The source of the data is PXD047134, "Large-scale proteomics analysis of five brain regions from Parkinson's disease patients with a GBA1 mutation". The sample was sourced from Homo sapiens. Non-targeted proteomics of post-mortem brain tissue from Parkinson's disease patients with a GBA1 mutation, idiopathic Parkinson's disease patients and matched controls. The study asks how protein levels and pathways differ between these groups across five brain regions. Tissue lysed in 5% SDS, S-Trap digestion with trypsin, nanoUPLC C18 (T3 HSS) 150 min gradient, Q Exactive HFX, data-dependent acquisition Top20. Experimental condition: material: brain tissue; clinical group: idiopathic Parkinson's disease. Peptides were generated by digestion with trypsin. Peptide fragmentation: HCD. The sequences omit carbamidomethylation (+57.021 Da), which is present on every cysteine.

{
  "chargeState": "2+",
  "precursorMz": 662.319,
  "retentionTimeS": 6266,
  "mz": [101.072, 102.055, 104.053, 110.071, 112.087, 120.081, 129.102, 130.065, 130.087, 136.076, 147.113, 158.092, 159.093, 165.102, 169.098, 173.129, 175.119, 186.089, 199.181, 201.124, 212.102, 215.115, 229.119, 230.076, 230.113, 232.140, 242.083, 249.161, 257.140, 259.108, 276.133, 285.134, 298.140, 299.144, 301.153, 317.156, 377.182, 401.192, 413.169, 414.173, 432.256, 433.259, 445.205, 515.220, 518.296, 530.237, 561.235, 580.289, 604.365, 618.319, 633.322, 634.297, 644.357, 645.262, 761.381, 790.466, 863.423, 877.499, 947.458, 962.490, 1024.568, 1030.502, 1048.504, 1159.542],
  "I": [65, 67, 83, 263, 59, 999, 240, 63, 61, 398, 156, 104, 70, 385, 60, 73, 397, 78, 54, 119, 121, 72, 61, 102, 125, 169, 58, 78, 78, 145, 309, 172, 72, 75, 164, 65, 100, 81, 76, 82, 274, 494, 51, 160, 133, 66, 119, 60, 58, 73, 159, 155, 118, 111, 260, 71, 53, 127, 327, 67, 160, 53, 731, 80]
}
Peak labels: 175.119 -> y1, 518.296 -> y4, 633.322 -> y5, 761.381 -> y6, 947.458 -> y7, 1048.504 -> y8, 276.133 -> b2, 377.182 -> b3, 158.092 -> y1-NH3, 1030.502 -> y8-H2O, 1159.542 -> y9-NH3, 259.108 -> b2-NH3, 101.072 -> imm(Q), 102.055 -> imm(E), 112.087 -> imm(R-NH3), 120.081 -> imm(F), 159.093 -> imm(W)
Match: FQTWQDTLER (0.99)
PTMs: none | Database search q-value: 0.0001 | Protein: A-type voltage-gated potassium channel KCND2 (KCND2, Q9NZV8) | Protein positions: 52-61 | Species: Homo sapiens | Observed mass: 1322.623 Da